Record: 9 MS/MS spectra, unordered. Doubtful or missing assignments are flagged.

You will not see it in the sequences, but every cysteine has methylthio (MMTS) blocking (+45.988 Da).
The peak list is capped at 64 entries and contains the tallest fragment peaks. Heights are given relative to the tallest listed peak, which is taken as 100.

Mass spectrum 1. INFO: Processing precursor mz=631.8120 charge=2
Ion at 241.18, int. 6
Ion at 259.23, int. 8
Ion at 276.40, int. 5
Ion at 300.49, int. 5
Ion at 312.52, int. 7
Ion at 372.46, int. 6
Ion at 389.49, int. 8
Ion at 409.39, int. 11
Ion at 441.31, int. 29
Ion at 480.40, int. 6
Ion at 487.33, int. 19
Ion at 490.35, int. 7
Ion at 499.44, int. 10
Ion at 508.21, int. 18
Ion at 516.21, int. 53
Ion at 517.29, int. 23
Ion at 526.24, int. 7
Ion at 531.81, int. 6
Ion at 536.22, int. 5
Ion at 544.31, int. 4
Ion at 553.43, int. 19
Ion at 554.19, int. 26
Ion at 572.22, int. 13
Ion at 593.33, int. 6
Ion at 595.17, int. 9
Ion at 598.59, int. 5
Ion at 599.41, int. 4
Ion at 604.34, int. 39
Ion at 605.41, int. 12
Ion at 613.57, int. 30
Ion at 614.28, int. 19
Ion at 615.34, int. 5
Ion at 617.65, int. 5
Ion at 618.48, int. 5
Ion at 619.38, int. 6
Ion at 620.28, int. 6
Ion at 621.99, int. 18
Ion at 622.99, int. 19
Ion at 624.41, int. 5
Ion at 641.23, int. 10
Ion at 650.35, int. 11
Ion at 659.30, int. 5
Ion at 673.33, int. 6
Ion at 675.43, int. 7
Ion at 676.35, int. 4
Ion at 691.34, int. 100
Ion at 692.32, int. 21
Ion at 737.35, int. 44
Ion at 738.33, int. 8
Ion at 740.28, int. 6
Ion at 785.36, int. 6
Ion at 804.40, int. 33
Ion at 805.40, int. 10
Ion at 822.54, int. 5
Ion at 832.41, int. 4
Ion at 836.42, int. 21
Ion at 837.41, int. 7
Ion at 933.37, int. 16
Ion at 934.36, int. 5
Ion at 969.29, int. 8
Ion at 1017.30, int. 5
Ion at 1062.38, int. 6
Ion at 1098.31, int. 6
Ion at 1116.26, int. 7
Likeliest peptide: EAEELSSQLEK
Match probability: 0.99
Modified residues: none; Elemental formula: C52H87N13O23; Calculated mass: 1261.6038 Da; Matched intensity: 41%; Bond coverage: 6 of 10; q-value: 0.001; Protein: Uncharacterized protein (BEMITA_LOCUS731, A0A9P0EYE6); Precursor neutral mass: 1261.609 Da
Peak identities: y4+ 517.29; y5+ 604.34; y6+ 691.34; y7+ 804.40; y8+ 933.37; y9++ 531.81; b5+ 572.22; b6+ 659.30; y6-H2O+ 673.33; b5-H2O+ 554.19; b6-H2O+ 641.23; a5+ 544.31; prec-H2O++ 622.99; y5+ M+1 605.41; y6+ M+1 692.32; y7+ M+1 805.40; y8+ M+1 934.36

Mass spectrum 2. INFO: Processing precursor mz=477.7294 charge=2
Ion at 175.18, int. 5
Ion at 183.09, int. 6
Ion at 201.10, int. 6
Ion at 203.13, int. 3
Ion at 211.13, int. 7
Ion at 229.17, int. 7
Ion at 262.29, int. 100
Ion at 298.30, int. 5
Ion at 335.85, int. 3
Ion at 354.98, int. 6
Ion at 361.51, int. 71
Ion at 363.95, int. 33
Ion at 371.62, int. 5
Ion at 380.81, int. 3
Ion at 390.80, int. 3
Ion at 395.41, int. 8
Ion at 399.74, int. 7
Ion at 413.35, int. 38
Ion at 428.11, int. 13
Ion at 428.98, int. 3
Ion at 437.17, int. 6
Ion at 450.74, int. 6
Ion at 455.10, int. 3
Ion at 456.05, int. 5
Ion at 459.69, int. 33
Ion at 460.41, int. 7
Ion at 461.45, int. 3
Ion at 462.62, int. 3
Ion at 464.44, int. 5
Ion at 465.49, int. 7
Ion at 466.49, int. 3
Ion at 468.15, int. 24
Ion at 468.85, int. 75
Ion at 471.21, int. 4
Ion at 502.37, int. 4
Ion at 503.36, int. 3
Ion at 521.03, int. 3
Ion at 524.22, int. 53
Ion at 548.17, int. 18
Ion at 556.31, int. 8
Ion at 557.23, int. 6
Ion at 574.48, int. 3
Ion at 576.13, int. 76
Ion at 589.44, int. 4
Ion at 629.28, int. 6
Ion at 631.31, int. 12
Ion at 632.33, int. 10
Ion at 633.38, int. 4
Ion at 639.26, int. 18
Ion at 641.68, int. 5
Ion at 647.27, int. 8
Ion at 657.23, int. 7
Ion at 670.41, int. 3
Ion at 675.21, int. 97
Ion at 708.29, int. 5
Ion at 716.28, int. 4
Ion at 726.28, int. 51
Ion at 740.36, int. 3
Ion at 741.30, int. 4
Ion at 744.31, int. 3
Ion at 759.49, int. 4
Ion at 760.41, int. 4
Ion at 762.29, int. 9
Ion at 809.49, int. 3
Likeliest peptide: EVSDYVSR
Match probability: 0.99
Modified residues: none; Elemental formula: C40H63N11O16; Calculated mass: 953.4454 Da; Matched intensity: 51%; Bond coverage: 5 of 7; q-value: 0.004; Protein: Large ribosomal subunit protein uL13 (BEMITA_LOCUS9027, A0A9P0CF10); Precursor neutral mass: 953.444 Da
Peak identities: y1+ 175.18; y4+ 524.22; y5+ 639.26; y6+ 726.28; y6++ 363.95; y7++ 413.35; b2+ 229.17; y6-H2O+ 708.29; b2-H2O+ 211.13; b5-H2O+ 576.13; b6-H2O+ 675.21; b7-H2O+ 762.29; a2+ 201.10; prec-H2O++ 468.85

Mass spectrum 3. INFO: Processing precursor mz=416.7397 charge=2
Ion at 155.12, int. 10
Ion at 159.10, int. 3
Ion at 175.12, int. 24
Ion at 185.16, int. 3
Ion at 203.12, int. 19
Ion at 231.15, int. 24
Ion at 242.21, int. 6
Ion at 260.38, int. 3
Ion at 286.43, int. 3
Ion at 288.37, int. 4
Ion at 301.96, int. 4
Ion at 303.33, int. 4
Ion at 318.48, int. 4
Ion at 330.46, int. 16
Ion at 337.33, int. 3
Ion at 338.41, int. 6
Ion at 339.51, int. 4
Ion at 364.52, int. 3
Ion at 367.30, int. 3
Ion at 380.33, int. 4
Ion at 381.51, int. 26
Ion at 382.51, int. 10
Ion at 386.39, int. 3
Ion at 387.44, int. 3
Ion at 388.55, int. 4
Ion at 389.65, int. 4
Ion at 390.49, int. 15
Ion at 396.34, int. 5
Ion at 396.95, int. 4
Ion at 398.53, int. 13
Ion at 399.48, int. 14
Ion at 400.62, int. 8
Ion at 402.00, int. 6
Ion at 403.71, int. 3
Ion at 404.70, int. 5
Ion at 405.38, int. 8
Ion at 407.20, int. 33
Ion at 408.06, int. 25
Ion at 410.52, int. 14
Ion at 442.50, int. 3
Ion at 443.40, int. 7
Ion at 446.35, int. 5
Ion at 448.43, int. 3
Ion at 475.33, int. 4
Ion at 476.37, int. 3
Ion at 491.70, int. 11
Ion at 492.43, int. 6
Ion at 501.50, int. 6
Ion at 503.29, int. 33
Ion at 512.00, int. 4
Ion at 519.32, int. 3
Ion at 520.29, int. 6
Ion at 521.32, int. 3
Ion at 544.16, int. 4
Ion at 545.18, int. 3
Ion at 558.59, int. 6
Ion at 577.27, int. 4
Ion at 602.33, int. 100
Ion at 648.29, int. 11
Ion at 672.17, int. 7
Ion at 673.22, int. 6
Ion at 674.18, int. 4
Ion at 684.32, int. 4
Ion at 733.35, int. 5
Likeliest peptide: VMVLSQR
Match probability: 0.90
Modified residues: none; Elemental formula: C35H65N11O10S; Calculated mass: 831.4637 Da; Matched intensity: 41%; Bond coverage: 6 of 6; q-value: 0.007; Protein: PID domain-containing protein (BEMITA_LOCUS1307, A0A9P0A0X8); Precursor neutral mass: 831.465 Da
Peak identities: y1+ 175.12; y2+ 303.33; y3+ 390.49; y4+ 503.29; y5+ 602.33; y6+ 733.35; b2+ 231.15; b3+ 330.46; b4+ 443.40; a2+ 203.12

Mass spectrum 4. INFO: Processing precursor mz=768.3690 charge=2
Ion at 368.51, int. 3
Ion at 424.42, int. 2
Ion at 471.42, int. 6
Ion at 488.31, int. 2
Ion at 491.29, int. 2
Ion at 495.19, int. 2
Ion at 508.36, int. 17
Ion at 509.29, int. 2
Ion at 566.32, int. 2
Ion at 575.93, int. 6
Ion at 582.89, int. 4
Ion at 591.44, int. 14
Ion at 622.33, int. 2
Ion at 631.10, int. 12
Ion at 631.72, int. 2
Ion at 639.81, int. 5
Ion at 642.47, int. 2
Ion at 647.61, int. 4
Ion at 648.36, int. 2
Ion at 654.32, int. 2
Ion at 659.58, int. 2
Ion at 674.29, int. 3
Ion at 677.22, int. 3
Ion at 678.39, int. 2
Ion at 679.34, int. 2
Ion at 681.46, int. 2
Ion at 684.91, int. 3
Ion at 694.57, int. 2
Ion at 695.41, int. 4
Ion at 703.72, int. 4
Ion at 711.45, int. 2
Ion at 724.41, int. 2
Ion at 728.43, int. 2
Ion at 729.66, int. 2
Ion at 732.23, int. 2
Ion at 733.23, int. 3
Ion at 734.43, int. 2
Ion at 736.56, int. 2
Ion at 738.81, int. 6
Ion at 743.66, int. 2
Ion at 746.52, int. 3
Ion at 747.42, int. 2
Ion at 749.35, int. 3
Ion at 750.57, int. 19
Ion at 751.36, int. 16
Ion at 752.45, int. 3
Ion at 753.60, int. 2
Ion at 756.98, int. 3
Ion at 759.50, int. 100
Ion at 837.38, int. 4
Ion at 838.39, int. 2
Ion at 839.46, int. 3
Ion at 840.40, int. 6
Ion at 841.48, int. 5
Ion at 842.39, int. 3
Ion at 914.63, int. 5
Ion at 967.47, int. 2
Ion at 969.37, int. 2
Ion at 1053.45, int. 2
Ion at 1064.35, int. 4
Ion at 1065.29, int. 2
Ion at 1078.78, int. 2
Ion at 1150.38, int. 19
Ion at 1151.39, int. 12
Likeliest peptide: EQQPSEYWQGKR
Match probability: 0.90
Modified residues: none; Elemental formula: C67H98N20O22; Calculated mass: 1534.7165 Da; Matched intensity: 39%; Bond coverage: 4 of 11; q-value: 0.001; Protein: Large ribosomal subunit protein bL32m (BEMITA_LOCUS8337, A0A9P0ADL6); Precursor neutral mass: 1534.723 Da
Peak identities: y5+ 674.29; y6+ 837.38; y9+ 1150.38; y10++ 639.81; prec-H2O++ 759.50; y6+ M+1 838.39; y9+ M+1 1151.39

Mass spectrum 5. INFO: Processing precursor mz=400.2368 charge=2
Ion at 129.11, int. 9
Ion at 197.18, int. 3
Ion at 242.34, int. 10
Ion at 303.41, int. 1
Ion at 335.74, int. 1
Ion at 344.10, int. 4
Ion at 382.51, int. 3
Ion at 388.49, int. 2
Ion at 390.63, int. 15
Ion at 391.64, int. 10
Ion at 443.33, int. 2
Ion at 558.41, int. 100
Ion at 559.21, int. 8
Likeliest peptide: LKPDGAAK
Match probability: 0.65
Precursor neutral mass: 798.459 Da
Peak identities: y6+ 558.41; y7++ 344.10; b2+ 242.34; y1-H2O+ 129.11

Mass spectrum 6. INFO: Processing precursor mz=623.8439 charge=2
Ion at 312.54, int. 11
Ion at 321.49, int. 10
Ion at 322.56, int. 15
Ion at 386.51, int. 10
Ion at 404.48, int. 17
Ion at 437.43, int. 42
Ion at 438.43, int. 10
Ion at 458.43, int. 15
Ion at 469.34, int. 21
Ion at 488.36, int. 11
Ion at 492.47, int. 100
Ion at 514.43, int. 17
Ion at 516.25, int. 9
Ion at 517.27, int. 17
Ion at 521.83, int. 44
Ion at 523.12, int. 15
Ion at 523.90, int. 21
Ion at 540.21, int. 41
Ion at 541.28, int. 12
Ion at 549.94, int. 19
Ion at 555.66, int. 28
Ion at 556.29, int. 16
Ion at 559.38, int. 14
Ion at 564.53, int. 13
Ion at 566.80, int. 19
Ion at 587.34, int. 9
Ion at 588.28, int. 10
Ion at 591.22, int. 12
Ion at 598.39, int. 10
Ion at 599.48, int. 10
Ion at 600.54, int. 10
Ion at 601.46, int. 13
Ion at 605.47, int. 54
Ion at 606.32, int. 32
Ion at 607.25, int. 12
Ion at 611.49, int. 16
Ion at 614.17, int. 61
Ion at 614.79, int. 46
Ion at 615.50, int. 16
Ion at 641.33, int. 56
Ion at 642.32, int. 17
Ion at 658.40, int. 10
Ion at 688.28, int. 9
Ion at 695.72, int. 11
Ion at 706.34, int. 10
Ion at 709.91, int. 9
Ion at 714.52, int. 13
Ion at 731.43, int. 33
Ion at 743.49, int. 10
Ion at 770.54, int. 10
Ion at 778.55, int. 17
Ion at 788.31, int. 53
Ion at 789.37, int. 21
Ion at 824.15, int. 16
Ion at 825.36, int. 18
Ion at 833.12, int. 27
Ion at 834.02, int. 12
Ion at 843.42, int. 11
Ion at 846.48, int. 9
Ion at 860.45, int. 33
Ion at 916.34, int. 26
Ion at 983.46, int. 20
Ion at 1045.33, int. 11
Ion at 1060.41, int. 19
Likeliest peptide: VSSLEITLEQK
Match probability: 0.35
Precursor neutral mass: 1245.673 Da
Peak identities: y4+ 517.27; y6+ 731.43; y7+ 860.45; y9+ 1060.41; b5+ 516.25; b8+ or y7-NH3+ 843.42; prec-H2O++ 614.79

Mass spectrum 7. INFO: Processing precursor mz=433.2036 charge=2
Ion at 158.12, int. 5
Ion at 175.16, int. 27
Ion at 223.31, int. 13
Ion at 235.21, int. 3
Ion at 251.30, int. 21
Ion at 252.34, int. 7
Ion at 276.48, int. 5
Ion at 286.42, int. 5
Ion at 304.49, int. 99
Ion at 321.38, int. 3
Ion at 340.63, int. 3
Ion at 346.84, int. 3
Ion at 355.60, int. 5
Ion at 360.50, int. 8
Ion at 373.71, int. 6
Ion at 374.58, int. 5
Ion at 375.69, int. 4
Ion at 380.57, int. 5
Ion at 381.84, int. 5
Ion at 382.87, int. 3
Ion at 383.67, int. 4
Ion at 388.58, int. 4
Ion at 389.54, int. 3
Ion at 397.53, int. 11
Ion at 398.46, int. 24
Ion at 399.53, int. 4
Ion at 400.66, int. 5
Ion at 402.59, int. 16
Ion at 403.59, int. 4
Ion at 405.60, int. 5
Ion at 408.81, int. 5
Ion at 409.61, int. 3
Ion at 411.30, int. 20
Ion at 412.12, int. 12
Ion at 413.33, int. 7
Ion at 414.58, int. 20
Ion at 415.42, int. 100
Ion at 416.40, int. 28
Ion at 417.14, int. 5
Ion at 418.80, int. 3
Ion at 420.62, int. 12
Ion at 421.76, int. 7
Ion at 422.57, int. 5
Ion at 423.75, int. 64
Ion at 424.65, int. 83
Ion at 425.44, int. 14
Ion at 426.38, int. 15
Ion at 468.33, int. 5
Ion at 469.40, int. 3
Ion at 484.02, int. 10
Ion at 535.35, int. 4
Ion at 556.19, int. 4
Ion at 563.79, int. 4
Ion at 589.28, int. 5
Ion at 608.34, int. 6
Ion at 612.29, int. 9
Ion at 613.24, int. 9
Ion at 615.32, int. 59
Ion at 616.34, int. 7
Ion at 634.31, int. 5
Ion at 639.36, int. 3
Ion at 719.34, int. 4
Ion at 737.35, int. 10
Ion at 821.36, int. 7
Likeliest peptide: unidentified
Precursor neutral mass: 864.393 Da

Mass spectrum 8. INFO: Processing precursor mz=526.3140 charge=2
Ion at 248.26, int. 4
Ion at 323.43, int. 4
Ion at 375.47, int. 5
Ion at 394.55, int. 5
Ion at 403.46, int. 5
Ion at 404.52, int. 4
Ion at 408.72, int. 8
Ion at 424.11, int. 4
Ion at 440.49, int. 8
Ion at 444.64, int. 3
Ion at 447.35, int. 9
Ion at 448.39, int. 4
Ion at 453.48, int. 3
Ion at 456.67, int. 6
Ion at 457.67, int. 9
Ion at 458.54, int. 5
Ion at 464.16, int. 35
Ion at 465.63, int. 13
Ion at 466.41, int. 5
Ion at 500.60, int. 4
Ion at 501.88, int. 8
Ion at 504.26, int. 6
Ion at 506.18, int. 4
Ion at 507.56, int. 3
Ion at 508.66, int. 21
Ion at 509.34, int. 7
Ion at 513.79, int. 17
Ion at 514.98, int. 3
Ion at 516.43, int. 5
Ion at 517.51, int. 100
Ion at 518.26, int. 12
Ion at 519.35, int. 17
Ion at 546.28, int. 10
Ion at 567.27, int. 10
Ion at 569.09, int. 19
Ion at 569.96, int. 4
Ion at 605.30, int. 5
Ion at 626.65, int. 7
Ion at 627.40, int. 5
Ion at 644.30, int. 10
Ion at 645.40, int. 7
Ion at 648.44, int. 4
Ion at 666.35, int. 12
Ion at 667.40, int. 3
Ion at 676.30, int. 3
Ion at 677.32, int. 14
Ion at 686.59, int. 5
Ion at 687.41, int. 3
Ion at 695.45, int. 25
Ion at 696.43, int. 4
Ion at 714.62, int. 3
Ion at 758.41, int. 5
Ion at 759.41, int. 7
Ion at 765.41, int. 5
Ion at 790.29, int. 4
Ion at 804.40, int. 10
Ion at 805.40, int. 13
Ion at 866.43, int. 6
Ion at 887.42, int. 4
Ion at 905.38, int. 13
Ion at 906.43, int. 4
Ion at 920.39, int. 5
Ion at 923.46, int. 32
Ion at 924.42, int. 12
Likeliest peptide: KGTVVYGVTK
Match probability: 0.90
Modified residues: none; Elemental formula: C48H82N12O14; Calculated mass: 1050.6073 Da; Matched intensity: 38%; Bond coverage: 7 of 9; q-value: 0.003; Protein: Uncharacterized protein (BEMITA_LOCUS2461, A0A9P0G2N6); Precursor neutral mass: 1050.613 Da
Peak identities: y5+ 567.27; y6+ 666.35; y7+ 765.41; y8+ 866.43; y9+ 923.46; b8+ 804.40; b9+ 905.38; b9-H2O+ 887.42; a7+ 677.32; prec-H2O++ 517.51; prec-NH3++ 518.26; y6+ M+1 667.40; y9+ M+1 924.42

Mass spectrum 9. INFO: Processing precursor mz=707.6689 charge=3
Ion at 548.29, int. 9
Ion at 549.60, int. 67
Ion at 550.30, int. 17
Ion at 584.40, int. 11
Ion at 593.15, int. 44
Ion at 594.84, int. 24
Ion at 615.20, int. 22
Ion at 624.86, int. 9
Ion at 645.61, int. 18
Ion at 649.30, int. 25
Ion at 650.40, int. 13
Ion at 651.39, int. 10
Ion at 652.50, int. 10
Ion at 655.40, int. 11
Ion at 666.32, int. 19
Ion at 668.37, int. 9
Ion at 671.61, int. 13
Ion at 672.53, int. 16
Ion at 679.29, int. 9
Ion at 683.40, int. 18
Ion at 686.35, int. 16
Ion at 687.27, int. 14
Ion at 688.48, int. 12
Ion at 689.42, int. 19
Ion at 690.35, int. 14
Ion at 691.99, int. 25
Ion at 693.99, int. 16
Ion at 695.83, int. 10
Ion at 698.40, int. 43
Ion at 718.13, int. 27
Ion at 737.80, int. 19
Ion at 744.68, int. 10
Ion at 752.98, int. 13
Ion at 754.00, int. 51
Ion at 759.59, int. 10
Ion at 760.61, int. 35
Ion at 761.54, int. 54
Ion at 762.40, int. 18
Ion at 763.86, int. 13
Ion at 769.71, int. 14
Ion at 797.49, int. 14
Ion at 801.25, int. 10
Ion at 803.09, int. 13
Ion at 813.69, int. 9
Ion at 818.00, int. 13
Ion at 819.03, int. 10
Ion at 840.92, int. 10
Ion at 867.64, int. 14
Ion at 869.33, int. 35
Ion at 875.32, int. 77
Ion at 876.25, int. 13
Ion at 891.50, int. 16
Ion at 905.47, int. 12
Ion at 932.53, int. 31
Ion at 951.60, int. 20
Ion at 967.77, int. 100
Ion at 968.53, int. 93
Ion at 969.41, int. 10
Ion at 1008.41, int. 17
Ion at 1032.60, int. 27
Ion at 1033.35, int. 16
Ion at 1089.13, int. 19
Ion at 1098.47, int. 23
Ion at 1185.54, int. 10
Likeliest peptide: SVSLDIAPGVCQSYDAILHS
Match probability: 0.95
Modified residues: only the fixed ones; Elemental formula: C91H145N23O31S2; Calculated mass: 2119.9918 Da; Matched intensity: 19%; Bond coverage: 7 of 19; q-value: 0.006; Protein: AP complex subunit beta (BEMITA_LOCUS7121, A0A9P0ADD2); Precursor neutral mass: 2119.985 Da
Peak identities: y6+ 655.40; y8+ 905.47; y9+ 1033.35; y14++ 754.00; y18++ 967.77; b6+ 615.20; b7+ 686.35; b13++ 652.50; b7-H2O+ 668.37; b19++ or y19-H2O++ 1008.41

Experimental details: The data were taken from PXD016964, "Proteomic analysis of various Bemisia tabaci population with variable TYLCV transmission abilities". The material is from Bemisia tabaci. Proteins were proteolysed with trypsin. Acquisition was done on LTQ Orbitrap Velos. Low-resolution MS/MS; allow 0.5 m/z on fragment masses.